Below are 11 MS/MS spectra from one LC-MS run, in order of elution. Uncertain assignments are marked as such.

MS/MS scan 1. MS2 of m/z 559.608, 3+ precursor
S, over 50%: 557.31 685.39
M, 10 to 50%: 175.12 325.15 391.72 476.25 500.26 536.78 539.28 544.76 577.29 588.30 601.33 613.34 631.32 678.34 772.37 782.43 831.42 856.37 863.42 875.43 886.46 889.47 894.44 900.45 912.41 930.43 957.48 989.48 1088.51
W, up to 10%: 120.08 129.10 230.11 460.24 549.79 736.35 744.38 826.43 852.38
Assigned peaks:
mz,ion
120.08,immonium F
175.12,y1
500.26,y4
613.34,y5
744.38,y6
772.37,b7
831.42,y7
912.41,b9-H2O
930.43,b9
989.48,y9
Interpretation: FEHTGLSASMLHSTR with an M+3 precursor (0.99)
Monoisotopic mass: 1672.7991 Da
Share of listed intensity explained: 23%

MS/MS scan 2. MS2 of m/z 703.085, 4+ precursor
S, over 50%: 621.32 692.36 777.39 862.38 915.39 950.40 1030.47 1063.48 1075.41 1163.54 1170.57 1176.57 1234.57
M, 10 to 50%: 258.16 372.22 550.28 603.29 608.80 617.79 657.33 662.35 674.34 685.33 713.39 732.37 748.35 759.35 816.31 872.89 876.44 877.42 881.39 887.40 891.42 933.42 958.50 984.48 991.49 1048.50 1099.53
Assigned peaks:
mz,ion
258.16,a2
550.28,y5
621.32,y6
674.34,y7-H2O
692.36,y7
891.42,y19++
Interpretation: WVPSDLSN[Deamidated]GAPQHQQGGATGGAAATSNTK (0.45); alternatively WVPSDLSNGAPQHQQGGATGGAAATSNTK with an M+1 precursor (0.10)

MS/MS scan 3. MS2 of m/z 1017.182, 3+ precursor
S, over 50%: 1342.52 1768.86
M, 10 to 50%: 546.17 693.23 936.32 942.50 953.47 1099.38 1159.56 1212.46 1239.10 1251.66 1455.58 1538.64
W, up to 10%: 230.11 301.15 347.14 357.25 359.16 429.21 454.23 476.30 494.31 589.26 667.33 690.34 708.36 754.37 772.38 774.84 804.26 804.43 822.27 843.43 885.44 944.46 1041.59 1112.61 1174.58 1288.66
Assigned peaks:
mz,ion
230.11,GTA internal
357.25,y3
359.16,GTAE internal
454.23,b5-H2O
476.30,y4-H2O
494.31,y4
772.38,y14++
843.43,y7
942.50,y8
944.46,y17-H2O++
953.47,y17++
1041.59,y9
1112.61,y10
1768.86,y16
Interpretation: IGTAEVESALVAHPQC[Carbamidomethyl]AEAAVVAYDHPIK with an M+3 precursor (0.80); alternatively IGTAEVESALVAHPQ[Deamidated]C[Carbamidomethyl]AEAAVVAYDHPIK with an M+2 precursor (0.10)

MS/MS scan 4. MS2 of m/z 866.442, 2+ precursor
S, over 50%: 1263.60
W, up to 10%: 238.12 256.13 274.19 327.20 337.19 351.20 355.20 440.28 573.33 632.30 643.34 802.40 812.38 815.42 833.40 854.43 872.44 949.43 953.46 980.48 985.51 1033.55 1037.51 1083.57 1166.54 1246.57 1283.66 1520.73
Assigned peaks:
mz,ion
238.12,PGT-H2O internal
256.13,PGT internal
351.20,b4-H2O
355.20,PGTV internal
573.33,y5
632.30,y11++
833.40,y7
980.48,y8
1037.51,y9
1166.54,y10
1246.57,y11-NH3
1263.60,y11
1520.73,y14
Interpretation: IPGTVPEGFMEPSTLR with an M+1 precursor (0.90)
Monoisotopic mass: 1729.8709 Da
Share of listed intensity explained: 80%

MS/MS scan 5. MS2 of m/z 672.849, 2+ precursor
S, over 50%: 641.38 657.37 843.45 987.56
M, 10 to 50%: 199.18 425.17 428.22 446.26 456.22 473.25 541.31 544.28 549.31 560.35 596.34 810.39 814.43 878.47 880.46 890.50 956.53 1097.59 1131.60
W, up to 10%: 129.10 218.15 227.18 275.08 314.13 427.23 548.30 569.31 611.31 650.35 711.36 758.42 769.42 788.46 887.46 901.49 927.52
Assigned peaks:
mz,ion
275.08,b3
456.22,y5-NH3
473.25,y5
544.28,y6
657.37,y7
843.45,y8
956.53,y9
Interpretation: GGC[Carbamidomethyl]LLWIAPSGGR with an M+1 precursor (0.99)
Monoisotopic mass: 1342.6816 Da
Share of listed intensity explained: 36%

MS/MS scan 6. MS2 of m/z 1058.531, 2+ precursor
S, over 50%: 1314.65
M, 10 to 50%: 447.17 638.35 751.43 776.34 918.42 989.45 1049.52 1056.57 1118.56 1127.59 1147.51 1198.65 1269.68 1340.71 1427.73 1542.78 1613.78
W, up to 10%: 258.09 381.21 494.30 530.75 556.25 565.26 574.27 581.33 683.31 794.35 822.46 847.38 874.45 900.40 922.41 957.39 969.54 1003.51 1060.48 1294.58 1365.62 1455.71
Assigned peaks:
mz,ion
874.45,y8
1003.51,y9
1314.65,y12
1427.73,y13
Interpretation: EEVESILPVDESAEAEVIR with an M+2 precursor (0.45)

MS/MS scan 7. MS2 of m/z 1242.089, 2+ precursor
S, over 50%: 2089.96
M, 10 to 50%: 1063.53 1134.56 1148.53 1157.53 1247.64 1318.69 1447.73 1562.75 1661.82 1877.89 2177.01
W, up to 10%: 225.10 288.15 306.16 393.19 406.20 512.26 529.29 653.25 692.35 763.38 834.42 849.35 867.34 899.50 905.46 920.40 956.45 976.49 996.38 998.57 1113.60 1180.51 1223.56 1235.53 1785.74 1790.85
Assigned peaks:
mz,ion
225.10,HS internal
288.15,b3-H2O
306.16,b3
393.19,b4
512.26,y4-NH3
529.29,y4
692.35,y5
763.38,y6
834.42,y7
905.46,y8
920.40,b9
976.49,y9
1063.53,y10
1134.56,y11
1148.53,y22-H2O++
1157.53,y22++
1247.64,y12
1318.69,y13
1447.73,y14
1562.75,y15
1661.82,y16
1877.89,y18
2089.96,y20
2177.01,y21
Interpretation: APHSPDSEVDEAIASAAAAYPAWR with an M+1 precursor (0.99)
Monoisotopic mass: 2481.1561 Da
Share of listed intensity explained: 89%

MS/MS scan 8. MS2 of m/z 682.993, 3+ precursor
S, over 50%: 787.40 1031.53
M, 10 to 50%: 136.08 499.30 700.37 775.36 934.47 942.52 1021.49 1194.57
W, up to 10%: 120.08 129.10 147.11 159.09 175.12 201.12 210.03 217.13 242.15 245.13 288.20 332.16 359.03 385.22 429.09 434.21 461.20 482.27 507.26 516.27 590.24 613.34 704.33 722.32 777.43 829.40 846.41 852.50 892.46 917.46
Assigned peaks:
mz,ion
120.08,immonium F
136.08,immonium Y
175.12,y1
245.13,MI internal
288.20,y2
332.16,PFS internal
385.22,y3-NH3
461.20,b4-H2O
482.27,y4-NH3
499.30,y4
507.26,y9-H2O++
590.24,b5-H2O
613.34,y5
700.37,y6
775.36,y13-H2O++
787.40,y7
934.47,y8
1031.53,y9
1194.57,y10
Interpretation: ESYVEMIYPFSSNPNLR with an M+1 precursor (0.99)
Monoisotopic mass: 2044.9564 Da
Share of listed intensity explained: 72%

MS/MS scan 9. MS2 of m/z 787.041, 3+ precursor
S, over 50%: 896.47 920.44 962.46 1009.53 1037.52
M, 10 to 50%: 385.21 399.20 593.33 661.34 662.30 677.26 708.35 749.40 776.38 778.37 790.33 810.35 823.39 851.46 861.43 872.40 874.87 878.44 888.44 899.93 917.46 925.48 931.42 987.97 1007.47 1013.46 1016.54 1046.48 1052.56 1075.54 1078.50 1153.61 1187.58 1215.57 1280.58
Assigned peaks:
mz,ion
385.21,b4
593.33,y5
708.35,y6
823.39,y7
874.87,y16++
920.44,y8
931.42,y17++
987.97,y18++
1007.47,y9
1037.52,b10
1078.50,y10
Interpretation: LGVDIIEAGFPM[Oxidation]ASPDDFEAVK with a sodium ion in place of a proton (+21.982 Da); the site is not settled (0.40)

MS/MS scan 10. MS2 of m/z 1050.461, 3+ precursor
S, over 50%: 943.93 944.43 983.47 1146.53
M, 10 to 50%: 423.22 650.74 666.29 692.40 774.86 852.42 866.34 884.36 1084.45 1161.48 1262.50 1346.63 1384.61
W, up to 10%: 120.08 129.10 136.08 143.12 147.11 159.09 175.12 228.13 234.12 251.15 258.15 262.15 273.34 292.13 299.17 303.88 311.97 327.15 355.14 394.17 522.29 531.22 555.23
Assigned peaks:
mz,ion
120.08,immonium F
129.10,y1-H2O
136.08,immonium Y
147.11,y1
159.09,immonium W
251.15,b2
258.15,y2-H2O
355.14,PPC[Carbamidomethyl] internal
423.22,y3
522.29,y4
666.29,b6
692.40,y6
852.42,y7
866.34,b8-H2O
884.36,b8
943.93,y15++
944.43,y15++ iso1
983.47,y8
1146.53,y9
1262.50,b11
1346.63,y11
Interpretation: IHADNDSMYNTPPC[Carbamidomethyl]WSIYMC[Carbamidomethyl]GLVFEK with an M+1 precursor (0.99)
Monoisotopic mass: 3147.3599 Da
Share of listed intensity explained: 76%

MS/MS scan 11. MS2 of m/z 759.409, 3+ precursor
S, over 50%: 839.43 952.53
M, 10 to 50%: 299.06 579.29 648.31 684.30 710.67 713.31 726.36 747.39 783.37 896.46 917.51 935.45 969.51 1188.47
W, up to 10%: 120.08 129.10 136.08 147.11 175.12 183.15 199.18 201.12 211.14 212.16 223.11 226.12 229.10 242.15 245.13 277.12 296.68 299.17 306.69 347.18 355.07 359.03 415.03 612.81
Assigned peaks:
mz,ion
120.08,immonium F
175.12,y1
242.15,QL internal
277.12,b5-H2O++
579.29,y4
684.30,b6
726.36,y5
783.37,b7
839.43,y6
896.46,b8
952.53,y7
Interpretation: M[Oxidation]GHTQLVIVNNVILFFQER with an M+2 precursor (0.75); alternatively M[Oxidation]GHTQLVIVN[Deamidated]NVILFFQER with an M+1 precursor (0.05); alternatively M[Oxidation]GHTQLVIVNN[Deamidated]VILFFQER with an M+1 precursor (0.05)

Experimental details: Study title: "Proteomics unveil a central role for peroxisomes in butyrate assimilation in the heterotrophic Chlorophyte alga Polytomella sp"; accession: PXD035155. The sample under study is from Polytomella sp. SAG 198.80. Sample details: strain: SAG 198.80; material: cells; medium: HBP medium with butyrate (1 gC/L); time: exponential growth phase. Proteins were cut into peptides with trypsin. Mass spectrometer used: Q Exactive HF.